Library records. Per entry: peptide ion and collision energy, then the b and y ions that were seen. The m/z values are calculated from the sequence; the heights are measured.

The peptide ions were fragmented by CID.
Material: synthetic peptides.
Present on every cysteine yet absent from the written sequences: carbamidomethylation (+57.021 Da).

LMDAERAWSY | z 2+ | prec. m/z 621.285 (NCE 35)
182.08:5.4 <y1>; 245.13:6.1 <b2>; 269.11:28.1 <y2>; 360.16:5.7 <b3>; 394.19:4.5 <b7 2+>; 406.19:0.7 <y6 2+>; 431.20:3.0 <b4>; 441.71:0.5 <y7 2+>; 455.19:10.4 <y3>; 487.23:5.7 <b8 2+>;
499.22:2.4 <y8 2+>; 526.23:2.6 <y4>; 530.75:100.0 <b9 2+>; 560.24:6.2 <b5>; 564.74:3.8 <y9 2+>; 682.33:7.7 <y5>; 716.34:7.6 <b6>; 787.38:31.8 <b7>; 811.37:6.7 <y6>; 882.41:6.5 <y7>;
973.46:56.1 <b8>; 997.44:32.2 <y8>; 1060.49:15.7 <b9>; 1128.48:1.3 <y9>

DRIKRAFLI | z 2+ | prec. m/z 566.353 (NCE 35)
245.19:1.5 <y2>; 257.16:1.1 <b4 2+>; 272.14:1.8 <b2>; 310.20:0.1 <y5 2+>; 335.21:1.0 <b5 2+>; 370.73:1.5 <b6 2+>; 374.25:0.3 <y6 2+>; 385.22:0.8 <b3>; 392.25:0.5 <y3>; 430.79:1.9 <y7 2+>;
444.26:3.9 <b7 2+>; 463.29:1.1 <y4>; 500.81:34.5 <b8 2+>; 508.84:100.0 <y8 2+>; 513.31:2.2 <b4>; 619.39:1.8 <y5>; 669.42:0.8 <b5>; 740.45:0.3 <b6>; 747.49:1.9 <y6>; 860.57:5.1 <y7>;
887.52:1.0 <b7>; 1000.61:0.9 <b8>

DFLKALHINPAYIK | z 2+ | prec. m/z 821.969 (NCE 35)
260.20:4.2 <y2>; 263.10:11.7 <b2>; 376.19:14.6 <b3>; 409.74:4.9 <y7 2+>; 413.23:2.3 <b7 2+>; 423.26:11.3 <y3>; 469.78:2.3 <b8 2+>; 478.27:3.8 <y8 2+>; 494.30:4.7 <y4>; 504.28:10.1 <b4>;
526.80:4.0 <b9 2+>; 570.33:5.0 <y10 2+>; 575.32:26.2 <b5>; 575.32:26.2 <b10 2+>; 591.35:49.9 <y5>; 610.84:17.6 <b11 2+>; 634.38:30.0 <y11 2+>; 688.40:36.3 <b6>; 690.92:26.6 <y12 2+>; 692.37:63.2 <b12 2+>;
705.39:53.7 <y6>; 748.92:29.0 <b13 2+>; 764.46:38.9 <y13 2+>; 818.48:0.3 <y7>; 825.46:3.2 <b7>; 938.55:49.9 <b8>; 955.54:100.0 <y8>; 1052.59:34.6 <b9>; 1068.62:60.0 <y9>; 1139.66:76.1 <y10>;
1149.64:4.1 <b10>; 1220.68:20.9 <b11>; 1267.75:10.6 <y11>; 1380.84:1.2 <y12>; 1383.74:23.3 <b12>; 1496.83:8.7 <b13>

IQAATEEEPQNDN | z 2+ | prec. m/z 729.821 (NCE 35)
248.09:0.8 <y2>; 313.19:1.8 <b3>; 362.13:4.0 <y3>; 384.22:5.8 <b4>; 485.27:5.5 <b5>; 587.24:100.0 <y5>; 614.31:11.8 <b6>; 716.28:22.7 <y6>; 743.36:14.6 <b7>; 845.33:10.8 <y7>;
872.40:89.5 <b8>; 974.37:11.5 <y8>; 1075.42:7.0 <y9>; 1097.51:6.7 <b10>; 1146.45:4.1 <y10>; 1211.55:0.8 <b11>; 1326.58:1.9 <b12>

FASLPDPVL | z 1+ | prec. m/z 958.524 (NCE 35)
306.14:2.0 <b3>; 328.22:17.2 <y3>; 419.23:6.4 <b4>; 443.25:1.1 <y4>; 516.28:0.5 <b5>; 540.30:100.0 <y5>; 631.31:19.0 <b6>; 653.39:14.1 <y6>; 728.36:1.8 <b7>; 740.42:12.7 <y7>;
811.46:0.6 <y8>; 827.43:37.1 <b8>

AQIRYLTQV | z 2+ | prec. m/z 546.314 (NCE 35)
200.10:11.6 <b2>; 235.15:0.1 <b4 2+>; 246.14:14.0 <y2>; 313.19:5.5 <b3>; 347.19:34.7 <y3>; 373.22:2.8 <b6 2+>; 390.22:0.2 <y6 2+>; 423.75:9.3 <b7 2+>; 460.28:3.4 <y4>; 469.29:17.5 <b4>;
487.77:100.0 <b8 2+>; 510.80:2.6 <y8 2+>; 623.34:8.4 <y5>; 632.35:6.2 <b5>; 745.44:77.1 <b6>; 779.44:13.3 <y6>; 846.48:45.3 <b7>; 892.53:19.5 <y7>; 974.54:8.3 <b8>; 1020.58:0.1 <y8>

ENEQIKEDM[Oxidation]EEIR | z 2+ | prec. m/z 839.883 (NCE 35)
244.09:0.2 <b2>; 288.20:5.4 <y2>; 373.14:0.8 <b3>; 417.25:2.7 <y3>; 436.21:0.1 <b7 2+>; 469.20:0.1 <y7 2+>; 493.72:0.1 <b8 2+>; 501.19:2.1 <b4>; 533.25:1.1 <y8 2+>; 546.29:1.6 <y4>;
567.24:0.2 <b9 2+>; 589.79:0.8 <y9 2+>; 614.28:3.6 <b5>; 653.82:3.7 <y10 2+>; 693.32:11.8 <y5>; 696.29:0.3 <b11 2+>; 718.34:5.0 <y11 2+>; 742.37:0.9 <b6>; 775.36:10.3 <y12 2+>; 808.35:100.0 <y6>;
871.42:2.3 <b7>; 937.39:17.9 <y7>; 986.44:8.8 <b8>; 1065.49:25.1 <y8>; 1133.48:0.5 <b9>; 1178.57:8.4 <y9>; 1262.52:0.9 <b10>; 1306.63:0.8 <y10>; 1391.56:3.6 <b11>; 1435.67:0.5 <y11>;
1504.65:1.4 <b12>

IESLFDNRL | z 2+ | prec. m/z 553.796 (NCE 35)
243.13:43.7 <b2>; 259.14:0.6 <y4 2+>; 288.20:4.5 <y2>; 330.17:18.1 <b3>; 332.67:1.8 <y5 2+>; 389.22:1.3 <y6 2+>; 402.25:17.1 <y3>; 432.73:5.7 <y7 2+>; 443.25:15.3 <b4>; 488.25:26.2 <b8 2+>;
497.25:9.7 <y8 2+>; 517.27:74.6 <y4>; 590.32:13.3 <b5>; 664.34:91.3 <y5>; 705.35:5.3 <b6>; 777.43:14.1 <y6>; 819.39:1.1 <b7>; 864.46:100.0 <y7>; 975.49:3.2 <b8>; 993.50:4.7 <y8>

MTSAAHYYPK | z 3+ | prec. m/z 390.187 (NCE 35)
122.59:0.1 <y2 2+>; 147.11:0.4 <y1>; 233.10:6.5 <b2>; 244.17:0.9 <y2>; 300.13:0.8 <b6 2+>; 320.13:0.1 <b3>; 354.18:2.4 <y5 2+>; 381.67:2.1 <b7 2+>; 389.70:0.1 <y6 2+>; 407.23:0.7 <y3>;
425.22:1.4 <y7 2+>; 462.20:0.3 <b5>; 463.20:0.7 <b8 2+>; 468.73:58.1 <y8 2+>; 511.72:0.8 <b9 2+>; 519.26:100.0 <y9 2+>; 570.29:2.3 <y4>; 599.26:0.1 <b6>; 707.35:0.5 <y5>; 778.39:0.3 <y6>;
849.43:0.3 <y7>; 925.39:0.3 <b8>

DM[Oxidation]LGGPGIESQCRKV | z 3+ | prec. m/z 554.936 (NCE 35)
246.18:3.6 <y2>; 263.07:15.8 <b2>; 345.69:0.1 <y5 2+>; 376.15:6.9 <b3>; 389.21:1.2 <y6 2+>; 402.28:0.3 <y3>; 433.18:1.4 <b4>; 453.73:1.0 <y7 2+>; 490.20:1.2 <b5>; 562.31:0.3 <y4>;
587.25:7.7 <b6>; 587.31:7.7 <y10 2+>; 615.82:15.4 <y11 2+>; 644.27:98.7 <b7>; 644.33:98.7 <y12 2+>; 690.37:0.4 <y5>; 700.87:100.0 <y13 2+>; 709.31:1.1 <b13 2+>; 757.35:0.6 <b8>; 774.39:5.2 <y14 2+>;
777.40:0.6 <y6>; 886.40:0.2 <b9>; 906.45:0.4 <y7>; 973.43:0.1 <b10>; 1019.53:0.1 <y8>; 1076.55:0.1 <y9>; 1101.49:0.1 <b11>; 1173.60:0.1 <y10>

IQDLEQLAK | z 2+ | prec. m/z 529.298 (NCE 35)
218.15:2.5 <y2>; 230.15:0.1 <y4 2+>; 242.15:20.7 <b2>; 294.67:0.1 <y5 2+>; 331.23:2.5 <y3>; 357.18:7.2 <b3>; 408.73:0.1 <y7 2+>; 459.29:4.5 <y4>; 470.26:2.9 <b4>; 472.76:12.6 <y8 2+>;
588.34:9.1 <y5>; 599.30:2.1 <b5>; 701.42:9.2 <y6>; 727.36:1.1 <b6>; 816.45:100.0 <y7>; 840.45:2.8 <b7>; 911.48:4.3 <b8>; 944.50:5.7 <y8>